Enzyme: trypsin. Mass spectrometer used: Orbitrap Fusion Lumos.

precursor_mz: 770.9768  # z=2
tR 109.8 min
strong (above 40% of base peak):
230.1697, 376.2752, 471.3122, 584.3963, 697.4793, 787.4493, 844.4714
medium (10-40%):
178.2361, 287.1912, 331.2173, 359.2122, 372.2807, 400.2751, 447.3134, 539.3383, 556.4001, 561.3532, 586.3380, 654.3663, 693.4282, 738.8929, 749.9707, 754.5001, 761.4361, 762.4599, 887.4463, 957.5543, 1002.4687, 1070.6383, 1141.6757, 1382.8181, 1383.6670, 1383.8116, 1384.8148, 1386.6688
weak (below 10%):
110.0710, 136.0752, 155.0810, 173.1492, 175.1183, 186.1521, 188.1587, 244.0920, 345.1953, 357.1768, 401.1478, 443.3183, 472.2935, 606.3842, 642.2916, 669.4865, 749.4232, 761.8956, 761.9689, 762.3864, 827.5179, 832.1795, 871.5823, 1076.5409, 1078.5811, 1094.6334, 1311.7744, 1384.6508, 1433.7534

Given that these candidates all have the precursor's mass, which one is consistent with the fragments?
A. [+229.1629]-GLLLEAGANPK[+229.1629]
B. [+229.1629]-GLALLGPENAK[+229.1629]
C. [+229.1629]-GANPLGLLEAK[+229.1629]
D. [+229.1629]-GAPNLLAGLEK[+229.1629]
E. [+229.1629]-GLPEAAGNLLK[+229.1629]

Option B: [+229.1629]-GLALLGPENAK[+229.1629].

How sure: 0.99
Annotated peaks: 155.0810: int. GP, 230.1697: cleaved tag, 244.0920: int. EN, 287.1912: b1, 372.2807: a2, 376.2752: y1, 400.2751: b2, 443.3183: a3, 447.3134: y2, 471.3122: b3, 556.4001: a4, 561.3532: y3, 584.3963: b4, 669.4865: a5, 697.4793: b5, 754.5001: b6, 761.9689: parent-H2O 2+, 762.4599: parent-NH3 2+, 787.4493: y5, 844.4714: y6, 957.5543: y7, 1070.6383: y8, 1094.6334: b9, 1141.6757: y9